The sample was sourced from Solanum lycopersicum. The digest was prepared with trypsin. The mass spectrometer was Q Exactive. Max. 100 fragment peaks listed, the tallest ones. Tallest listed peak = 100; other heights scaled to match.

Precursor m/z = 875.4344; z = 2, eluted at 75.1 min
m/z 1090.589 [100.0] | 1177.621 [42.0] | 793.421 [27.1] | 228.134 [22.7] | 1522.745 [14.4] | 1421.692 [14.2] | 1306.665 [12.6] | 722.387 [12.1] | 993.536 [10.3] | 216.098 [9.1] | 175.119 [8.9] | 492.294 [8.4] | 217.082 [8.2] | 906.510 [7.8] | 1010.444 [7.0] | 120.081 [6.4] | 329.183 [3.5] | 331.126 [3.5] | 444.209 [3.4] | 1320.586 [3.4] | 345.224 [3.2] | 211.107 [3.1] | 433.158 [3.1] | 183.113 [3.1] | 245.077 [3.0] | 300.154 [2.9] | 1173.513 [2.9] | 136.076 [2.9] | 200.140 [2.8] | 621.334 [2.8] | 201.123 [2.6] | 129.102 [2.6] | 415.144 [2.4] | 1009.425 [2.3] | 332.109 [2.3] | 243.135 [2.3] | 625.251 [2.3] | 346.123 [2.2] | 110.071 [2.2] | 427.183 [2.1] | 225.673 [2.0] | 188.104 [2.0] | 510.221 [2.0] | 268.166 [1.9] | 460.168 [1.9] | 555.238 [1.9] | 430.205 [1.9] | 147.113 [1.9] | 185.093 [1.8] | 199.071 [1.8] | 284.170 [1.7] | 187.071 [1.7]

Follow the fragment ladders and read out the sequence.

The precursor at m/z 875.4344, charge 2+, has a neutral mass of 1748.854 Da.

y series from the C-terminal end, starting value H2O + H+ (19.018):
y1 175.119: +156.101 = R
y3 345.224: +170.105 = possibly A + V, or G + L/I (order not shown)
y4 492.294: +147.070 = F
y5 621.334: +129.040 = E
y6 722.387: +101.053 = T
y7 793.421: +71.034 = A
y8 906.510: +113.089 = L/I
y9 993.536: +87.026 = S
y10 1090.589: +97.053 = P
y11 1177.621: +87.032 = S
y12 1306.665: +129.044 = E
y13 1421.692: +115.027 = D
y14 1522.745: +101.053 = T
From: last y ion; to: whole peptide (MH+); difference: 227.12 = possibly L/I + N, or Q + V (order not shown)

Stepping through the b ions from the N-terminus, beginning from a proton (1.007):
b2 228.134: +227.127 = possibly A + R, or L/I + N, or Q + V (order not shown)
b3 329.183: +101.049 = T
b4 444.209: +115.026 = D

These singly charged ions give only part of the sequence: [gap 227.127]TDESPSLATEF[gap 170.105]R. L stands for leucine or isoleucine, which have the same mass.

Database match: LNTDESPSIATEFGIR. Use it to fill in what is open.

227.127 = LN (calculated 227.127)
170.105 = GI (calculated 170.106)
Calculated mass 1748.858 Da; observed 1748.854 Da.

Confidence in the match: firm
Marked peaks: 175.119 [y1], 345.224 [y3], 492.294 [y4], 621.334 [y5], 722.387 [y6], 793.421 [y7], 906.510 [y8], 993.536 [y9], 1090.589 [y10], 1177.621 [y11], 1306.665 [y12], 1421.692 [y13], 1522.745 [y14], 228.134 [b2], 329.183 [b3], 444.209 [b4], 211.107 [b2-NH3], 427.183 [b4-NH3], 555.238 [b5-H2O], 200.140 [a2], 183.113 [int. SI-H2O], 185.093 [int. SP], 188.104 [int. NT-CO], 199.071 [int. TD-H2O], 201.123 [int. SI], 216.098 [int. NT], 217.082 [int. TD], 245.077 [int. DE], 331.126 [int. NTD], 332.109 [int. DES], 346.123 [int. TDE], 433.158 [int. TDES], 460.168 [int. NTDE], 120.081 [imm F]